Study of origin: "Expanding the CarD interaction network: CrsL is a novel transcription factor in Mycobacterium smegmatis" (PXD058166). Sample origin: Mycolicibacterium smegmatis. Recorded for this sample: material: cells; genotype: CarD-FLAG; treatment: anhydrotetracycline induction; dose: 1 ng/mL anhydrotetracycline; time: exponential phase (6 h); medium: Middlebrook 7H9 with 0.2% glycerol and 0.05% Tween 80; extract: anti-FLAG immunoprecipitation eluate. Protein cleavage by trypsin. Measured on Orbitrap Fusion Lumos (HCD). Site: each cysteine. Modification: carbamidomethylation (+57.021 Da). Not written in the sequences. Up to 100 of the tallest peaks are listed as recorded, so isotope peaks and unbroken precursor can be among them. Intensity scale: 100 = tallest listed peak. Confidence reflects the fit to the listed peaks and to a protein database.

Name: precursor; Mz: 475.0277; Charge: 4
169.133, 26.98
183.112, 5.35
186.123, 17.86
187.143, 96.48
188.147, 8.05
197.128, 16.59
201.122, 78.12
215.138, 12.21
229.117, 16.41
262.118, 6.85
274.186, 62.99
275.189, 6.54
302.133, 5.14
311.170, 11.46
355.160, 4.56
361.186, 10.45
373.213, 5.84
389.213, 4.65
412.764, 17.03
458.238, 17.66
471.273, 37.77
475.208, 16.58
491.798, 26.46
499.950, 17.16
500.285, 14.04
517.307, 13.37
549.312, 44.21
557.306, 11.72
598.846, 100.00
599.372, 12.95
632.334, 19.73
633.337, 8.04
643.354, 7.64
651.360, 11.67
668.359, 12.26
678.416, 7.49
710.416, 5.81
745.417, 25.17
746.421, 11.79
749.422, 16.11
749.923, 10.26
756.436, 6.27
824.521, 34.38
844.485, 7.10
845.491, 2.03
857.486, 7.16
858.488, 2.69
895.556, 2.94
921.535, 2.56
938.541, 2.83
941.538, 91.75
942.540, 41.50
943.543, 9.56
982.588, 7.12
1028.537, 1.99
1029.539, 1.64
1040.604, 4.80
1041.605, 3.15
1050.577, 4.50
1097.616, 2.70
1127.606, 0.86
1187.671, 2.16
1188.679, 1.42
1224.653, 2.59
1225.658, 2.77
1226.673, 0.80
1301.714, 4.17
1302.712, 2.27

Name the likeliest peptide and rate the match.
TLGKPVNFVPVIDKDVR
ID confidence: firm
Not ruled out: nothing close

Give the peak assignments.
274.19 y2
389.21 y3
517.31 y4
632.33 y5
745.42 y6
373.21 y6++
844.49 y7
941.54 y8
471.27 y8++
1040.60 y9
1187.67 y10
1301.71 y11
651.36 y11++
749.42 y13++
499.95 y13+++
215.14 b2
710.42 b7
857.49 b8
197.13 b2-H2O
938.54 b9-H2O
187.14 a2
186.12 GK internal
262.12 NF internal
311.17 PVN internal
361.19 VNF internal
458.24 PVNF internal
557.31 PVNFV internal
668.36 PVIDKD internal
188.15 a2 13C
275.19 y2 13C
500.29 y13+++ 13C
633.34 y5 13C
746.42 y6 13C
749.92 y13++ 13C
845.49 y7 13C
858.49 b8 13C
942.54 y8 13C
943.54 y8 13C2
1041.61 y9 13C
1188.68 y10 13C
1302.71 y11 13C
Likely also present: DLVDSAPKPLLEK, charge 3, m/z 475.60; its peaks: b2 229.12, y5 599.37, y7 824.52, y8 895.56, y9 982.59, y10 1097.62